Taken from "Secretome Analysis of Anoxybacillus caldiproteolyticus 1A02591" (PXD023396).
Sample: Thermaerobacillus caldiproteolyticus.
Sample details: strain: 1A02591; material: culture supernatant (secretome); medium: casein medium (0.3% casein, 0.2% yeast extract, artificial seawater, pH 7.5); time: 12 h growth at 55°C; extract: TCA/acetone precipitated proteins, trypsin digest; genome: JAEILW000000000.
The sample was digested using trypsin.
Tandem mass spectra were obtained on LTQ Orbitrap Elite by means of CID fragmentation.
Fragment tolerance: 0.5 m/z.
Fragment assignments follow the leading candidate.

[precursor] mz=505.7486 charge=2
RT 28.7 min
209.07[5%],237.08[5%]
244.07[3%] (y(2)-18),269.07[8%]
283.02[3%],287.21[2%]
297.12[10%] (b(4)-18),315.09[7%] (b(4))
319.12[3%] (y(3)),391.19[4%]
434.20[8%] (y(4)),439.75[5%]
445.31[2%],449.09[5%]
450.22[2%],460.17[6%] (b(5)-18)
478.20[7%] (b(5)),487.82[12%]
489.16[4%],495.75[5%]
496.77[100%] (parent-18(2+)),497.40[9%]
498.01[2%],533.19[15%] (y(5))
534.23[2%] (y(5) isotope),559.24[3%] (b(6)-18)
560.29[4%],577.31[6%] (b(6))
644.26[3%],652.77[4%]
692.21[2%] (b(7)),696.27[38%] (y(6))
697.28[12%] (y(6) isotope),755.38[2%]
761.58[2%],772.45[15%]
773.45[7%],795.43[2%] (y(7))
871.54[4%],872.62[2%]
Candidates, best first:
  GGTVYVDGSR, probability 0.99
Modifications: none
Monoisotopic mass: 1009.4829 Da
Mass error: -0.2 ppm
Backbone bonds with an ion: 5 of 9
Protein: Ribonucleoside-diphosphate reductase alpha chain (HNR31_000196, A0A7W0BYU6)
Taxon: Thermaerobacillus caldiproteolyticus
Precursor neutral mass: 1009.483 Da
Order not shown by the fragments: G1-T3, G8-R10